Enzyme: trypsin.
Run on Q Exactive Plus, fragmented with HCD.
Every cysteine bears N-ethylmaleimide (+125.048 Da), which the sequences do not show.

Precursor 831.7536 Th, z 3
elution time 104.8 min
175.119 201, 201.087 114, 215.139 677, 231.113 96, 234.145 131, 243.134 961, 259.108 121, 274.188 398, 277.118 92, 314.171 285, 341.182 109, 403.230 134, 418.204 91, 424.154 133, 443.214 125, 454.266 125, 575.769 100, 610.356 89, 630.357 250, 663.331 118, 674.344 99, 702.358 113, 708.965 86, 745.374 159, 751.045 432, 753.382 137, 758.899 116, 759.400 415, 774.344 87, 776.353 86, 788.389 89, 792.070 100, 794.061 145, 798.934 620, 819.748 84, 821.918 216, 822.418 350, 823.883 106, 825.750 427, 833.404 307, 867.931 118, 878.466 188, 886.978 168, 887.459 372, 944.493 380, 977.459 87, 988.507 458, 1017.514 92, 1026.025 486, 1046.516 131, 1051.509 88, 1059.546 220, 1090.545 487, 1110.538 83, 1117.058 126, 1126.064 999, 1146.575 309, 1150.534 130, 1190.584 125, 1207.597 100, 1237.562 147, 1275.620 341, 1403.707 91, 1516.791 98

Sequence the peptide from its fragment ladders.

The precursor's neutral mass is 2492.239 Da, given m/z 831.7536 and charge 3+.

Take water plus a proton (19.018) as the start and read the y series from the C-terminus:
y1 175.119: +156.101 = R
y2 274.188: +99.069 = V
y3 403.230: +129.042 = E
y5 630.357: +227.127 = perhaps A + R, or L/I + N, or Q + V (order unknown)
y6 759.400: +129.043 = E
y7 887.459: +128.059 = Q
y8 988.507: +101.048 = T
y9 1059.546: +71.039 = A
y10 1146.575: +87.029 = S
y11 1275.620: +129.045 = E
y12 1403.707: +128.087 = K
y13 1516.791: +113.084 = L/I
Step from the final y ion to the whole peptide (MH+): 976.46 = a gap, not read here

b ladder from the N-terminus, baseline proton = 1.007:
b2 243.134: +242.127 = perhaps E + L/I, or K + N (order unknown)
b3 314.171: +71.037 = A
b4 443.214: +129.043 = E
b 977.459: +534.245 = a gap, not read here
b 1090.545: +113.086 = L/I

These singly charged ions give only part of the sequence: <242.127>AE<534.245>LKESATQE<227.127>EVR. Read L as L or I.

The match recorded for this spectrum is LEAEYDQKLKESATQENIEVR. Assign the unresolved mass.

Gap 242.127 -> LE (242.127)
Gap 534.245 -> YDQK (534.244)
Gap 227.127 -> NI (227.127)
The whole peptide comes to 2492.239 Da, against 2492.239 measured.

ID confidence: very strong, 99%
What each peak is: y1 = 175.119 | int(EA) = 201.087 | a2 = 215.139 | b2 = 243.134 | y2 = 274.188 | b3 = 314.171 | y3 = 403.230 | b4 = 443.214 | y5 = 630.357 | b11^2 = 674.344 | y12^2 = 702.358 | y19^3 = 751.045 | b13^2 = 753.382 | y13^2 = 758.899 | y6 = 759.400 | y20^3 = 794.061 | precursor-H2O^3 = 825.750 | b15^2 = 867.931 | y15-NH3^2 = 878.466 | y15^2 = 886.978 | y7 = 887.459 | y16^2 = 944.493 | b8 = 977.459 | y8 = 988.507 | y17-NH3^2 = 1017.514 | y17^2 = 1026.025 | y9 = 1059.546 | b9 = 1090.545 | b19^2 = 1110.538 | y19-H2O^2 = 1117.058 | y19^2 = 1126.064 | y10 = 1146.575 | y20^2 = 1190.584 | y11 = 1275.620 | y12 = 1403.707 | y13 = 1516.791